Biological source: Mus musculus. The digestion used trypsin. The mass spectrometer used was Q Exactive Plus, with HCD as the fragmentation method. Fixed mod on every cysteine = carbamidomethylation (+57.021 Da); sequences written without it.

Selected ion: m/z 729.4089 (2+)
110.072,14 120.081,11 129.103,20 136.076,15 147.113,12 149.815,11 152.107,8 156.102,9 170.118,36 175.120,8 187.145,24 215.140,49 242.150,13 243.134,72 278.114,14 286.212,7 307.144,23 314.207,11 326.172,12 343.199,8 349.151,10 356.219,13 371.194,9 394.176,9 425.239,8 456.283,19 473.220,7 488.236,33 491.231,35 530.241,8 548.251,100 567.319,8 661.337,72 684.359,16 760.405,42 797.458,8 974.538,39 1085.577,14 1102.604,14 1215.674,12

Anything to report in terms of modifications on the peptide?
Yes. Reportable: hydroxyisobutyrylation on K5.

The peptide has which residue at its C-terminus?
K (lysine).

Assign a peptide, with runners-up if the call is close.
IELQK(hib)VLGPSCK
Probability correct: 90%
Close rivals: n/a

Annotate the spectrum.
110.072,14[?] 120.081,11[?] 129.103,20[y1-H2O] 136.076,15[?] 147.113,12[y1] 149.815,11[?] 152.107,8[?] 156.102,9[?] 170.118,36[?] 175.120,8[?] 187.145,24[?] 215.140,49[a2] 242.150,13[internal LQ] 243.134,72[b2] 278.114,14[?] 286.212,7[internal K(hib)V-CO] 307.144,23[y2] 314.207,11[internal K(hib)V] 326.172,12[?] 343.199,8[internal QK(hib)] 349.151,10[?] 356.219,13[b3] 371.194,9[internal ELQ] 394.176,9[y3] 425.239,8[?] 456.283,19[internal LQK(hib)] 473.220,7[y4-H2O] 488.236,33[?] 491.231,35[y4] 530.241,8[y5-H2O] 548.251,100[y5] 567.319,8[?] 661.337,72[y6] 684.359,16[?] 760.405,42[y7] 797.458,8[?] 974.538,39[y8] 1085.577,14[y9-NH3] 1102.604,14[y9] 1215.674,12[y10]

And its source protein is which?
Gamma-adducin (Add3, Q9QYB5), residues 276 to 287.

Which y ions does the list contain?
y1, y2, y3, y4, y5, y6, y7, y8, y9 and y10.

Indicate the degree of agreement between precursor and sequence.
The deviation from the calculated m/z of 729.4053 is +5.0 ppm.